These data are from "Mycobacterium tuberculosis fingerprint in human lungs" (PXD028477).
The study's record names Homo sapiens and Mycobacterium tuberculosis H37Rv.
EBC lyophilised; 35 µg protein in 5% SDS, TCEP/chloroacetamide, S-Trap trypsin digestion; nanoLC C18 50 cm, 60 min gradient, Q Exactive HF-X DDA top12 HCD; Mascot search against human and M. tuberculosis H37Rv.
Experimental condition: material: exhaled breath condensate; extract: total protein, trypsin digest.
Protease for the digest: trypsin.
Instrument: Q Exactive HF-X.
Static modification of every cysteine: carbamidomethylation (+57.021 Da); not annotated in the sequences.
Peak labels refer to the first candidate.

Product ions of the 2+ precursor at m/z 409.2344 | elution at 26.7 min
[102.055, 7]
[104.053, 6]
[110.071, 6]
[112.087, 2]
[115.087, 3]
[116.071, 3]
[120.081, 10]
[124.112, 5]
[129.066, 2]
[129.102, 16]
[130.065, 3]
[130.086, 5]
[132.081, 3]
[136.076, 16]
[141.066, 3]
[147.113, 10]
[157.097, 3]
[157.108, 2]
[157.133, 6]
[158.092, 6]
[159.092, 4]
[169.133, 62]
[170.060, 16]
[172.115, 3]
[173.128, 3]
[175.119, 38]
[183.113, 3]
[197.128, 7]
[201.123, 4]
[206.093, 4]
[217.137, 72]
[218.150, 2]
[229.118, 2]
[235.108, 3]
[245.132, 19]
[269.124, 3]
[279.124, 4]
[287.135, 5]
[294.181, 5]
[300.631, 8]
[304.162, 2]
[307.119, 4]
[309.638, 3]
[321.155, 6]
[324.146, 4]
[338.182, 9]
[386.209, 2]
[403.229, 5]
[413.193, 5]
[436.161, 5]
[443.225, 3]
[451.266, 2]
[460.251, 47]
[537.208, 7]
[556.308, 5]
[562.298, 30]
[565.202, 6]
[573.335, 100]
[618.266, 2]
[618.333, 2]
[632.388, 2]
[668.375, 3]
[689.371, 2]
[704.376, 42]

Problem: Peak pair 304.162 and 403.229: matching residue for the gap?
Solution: Taking the difference yields 99.067, in agreement with valine (V), residue mass 99.068.

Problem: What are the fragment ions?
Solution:
175.119: y1
304.162: y2
403.229: y3
460.251: y4
573.335: y5
704.376: y6
245.132: b2
157.108: y1-H2O
158.092: y1-NH3
287.135: y2-NH3
443.225: y4-NH3
556.308: y5-NH3
217.137: a2
129.102: internal-GV-CO
157.097: internal-GV
201.123: internal-VE-CO
229.118: internal-VE
102.055: imm E
104.053: imm M
112.087: imm R-NH3

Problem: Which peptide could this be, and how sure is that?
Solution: IMIGVER (99%)

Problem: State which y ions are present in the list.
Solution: y1, y2, y3, y4, y5 and y6.

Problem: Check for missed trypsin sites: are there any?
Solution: No missed sites.

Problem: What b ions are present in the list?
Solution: b2.